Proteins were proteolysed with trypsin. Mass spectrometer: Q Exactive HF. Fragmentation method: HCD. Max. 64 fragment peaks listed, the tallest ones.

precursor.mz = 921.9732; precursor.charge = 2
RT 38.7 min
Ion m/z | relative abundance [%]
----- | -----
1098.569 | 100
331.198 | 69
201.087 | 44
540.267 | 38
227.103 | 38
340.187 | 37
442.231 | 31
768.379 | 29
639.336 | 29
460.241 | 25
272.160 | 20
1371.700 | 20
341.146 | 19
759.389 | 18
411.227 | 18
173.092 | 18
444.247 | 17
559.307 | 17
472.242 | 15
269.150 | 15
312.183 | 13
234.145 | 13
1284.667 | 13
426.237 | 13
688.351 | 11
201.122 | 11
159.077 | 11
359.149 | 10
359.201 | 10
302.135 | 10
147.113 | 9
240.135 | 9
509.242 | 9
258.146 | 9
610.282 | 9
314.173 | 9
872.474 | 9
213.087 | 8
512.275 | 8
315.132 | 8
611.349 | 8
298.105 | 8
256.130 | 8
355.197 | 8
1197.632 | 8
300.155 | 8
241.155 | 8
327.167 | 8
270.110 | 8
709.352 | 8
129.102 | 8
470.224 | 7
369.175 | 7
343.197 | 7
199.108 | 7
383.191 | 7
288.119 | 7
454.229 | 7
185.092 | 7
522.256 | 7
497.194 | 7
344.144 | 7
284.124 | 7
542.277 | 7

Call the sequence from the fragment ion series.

The precursor ion at m/z 921.9732 carries charge 2+, so its neutral mass is 1841.932 Da.

From the C-terminus, the y series, with water plus one proton (19.018) as its origin:
y1 147.113: +128.095 = K
y2 234.145: +87.032 = S
y3 331.198: +97.053 = P
y4 460.241: +129.043 = E
y5 559.307: +99.066 = V
y6 688.351: +129.044 = E
y7 759.389: +71.038 = A
y8 872.474: +113.085 = L/I
y10 1098.569: +226.095 = a mass that would fit E + P
y11 1197.632: +99.063 = V
y12 1284.667: +87.035 = S
y13 1371.700: +87.033 = S
From: last y ion; to: whole peptide (MH+); difference: 471.24 = an open gap

b series, N-terminal residue first, counted from a proton (1.007):
b2 201.087: +200.080 = a mass that would fit A + E
b3 302.135: +101.048 = T
b5 472.242: +170.107 = a mass that would fit A + V, or G + L/I

The steps fix [200.080]T[170.107]SSV[226.095]LAEVEPSK, where a mass stands for residues that they leave open. L = Leu or Ile.

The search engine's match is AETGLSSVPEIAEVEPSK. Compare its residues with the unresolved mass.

200.080: AE, 200.080 by calculation
170.107: GL, 170.106 by calculation
226.095: PE, 226.095 by calculation
Total: 1841.926 Da calculated, 1841.932 Da from the precursor.

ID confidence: 99%
Peaks accounted for: 129.10: y1-18; 147.11: y1; 159.08: int TG; 173.09: a2; 185.09: int PS; 199.11: int PE-28; 201.09: b2; 201.12: int LS; 227.10: int PE; 234.15: y2; 240.14: int GLS-18; 258.15: int GLS; 270.11: int ETG-18; 272.16: int TGL; 284.12: b3-18; 288.12: int ETG; 300.16: int AEV; 302.14: b3; 314.17: y3-17; 331.20: y3; 340.19: int PEI; 341.15: b4-18; 411.23: int PEIA; 442.23: y4-18; 444.25: a5; 454.23: b5-18; 460.24: y4; 472.24: b5; 540.27: int PEIAE; 559.31: y5; 639.34: int PEIAEV; 688.35: y6; 759.39: y7; 872.47: y8; 1098.57: y10; 1197.63: y11; 1284.67: y12; 1371.70: y13